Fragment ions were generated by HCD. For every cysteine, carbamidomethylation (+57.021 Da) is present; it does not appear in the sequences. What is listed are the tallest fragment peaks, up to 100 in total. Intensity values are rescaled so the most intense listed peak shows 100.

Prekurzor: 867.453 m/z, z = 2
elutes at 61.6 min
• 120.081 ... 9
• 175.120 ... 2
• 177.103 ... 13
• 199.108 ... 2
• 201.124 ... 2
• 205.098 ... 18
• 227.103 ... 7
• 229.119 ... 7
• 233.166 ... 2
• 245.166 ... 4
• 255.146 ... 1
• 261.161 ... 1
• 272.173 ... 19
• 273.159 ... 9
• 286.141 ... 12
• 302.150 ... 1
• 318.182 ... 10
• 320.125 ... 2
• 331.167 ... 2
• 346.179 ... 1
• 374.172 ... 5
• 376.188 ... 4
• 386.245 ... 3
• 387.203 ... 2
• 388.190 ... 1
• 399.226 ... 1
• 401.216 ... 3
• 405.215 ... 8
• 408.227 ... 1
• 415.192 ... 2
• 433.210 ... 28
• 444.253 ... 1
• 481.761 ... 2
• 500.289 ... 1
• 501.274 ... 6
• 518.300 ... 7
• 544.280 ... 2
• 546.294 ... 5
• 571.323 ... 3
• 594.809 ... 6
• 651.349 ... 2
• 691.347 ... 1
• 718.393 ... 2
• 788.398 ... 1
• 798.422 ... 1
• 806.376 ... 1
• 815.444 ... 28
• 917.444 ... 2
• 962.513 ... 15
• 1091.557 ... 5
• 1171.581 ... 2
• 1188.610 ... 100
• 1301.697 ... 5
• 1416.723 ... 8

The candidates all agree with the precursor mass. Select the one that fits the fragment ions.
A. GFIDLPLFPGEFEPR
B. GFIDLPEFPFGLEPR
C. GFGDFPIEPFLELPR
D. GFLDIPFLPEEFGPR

Candidate B. Matched b and y ions per candidate: 13 for A, 19 for B, 3 for C and 12 for D.

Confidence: very high, 99%
Matched peaks: 175.120: y1 | 272.173: y2 | 401.216: y3 | 571.323: y5 | 718.393: y6 | 815.444: y7 | 408.227: y7++ | 962.513: y8 | 481.761: y8++ | 1091.557: y9 | 1188.610: y10 | 594.809: y10++ | 1301.697: y11 | 651.349: y11++ | 1416.723: y12 | 205.098: b2 | 318.182: b3 | 433.210: b4 | 546.294: b5 | 255.146: y2-NH3 | 798.422: y7-NH3 | 1171.581: y10-NH3 | 177.103: a2 | 405.215: a4 | 518.300: a5 | 199.108: int PE-CO | 201.124: int ID-CO | 227.103: int PE | 229.119: int ID | 233.166: int FI-CO | 261.161: int FI | 302.150: int PFG | 374.172: int PEF | 376.188: int FID | 544.280: int PFGLE | 120.081: F immonium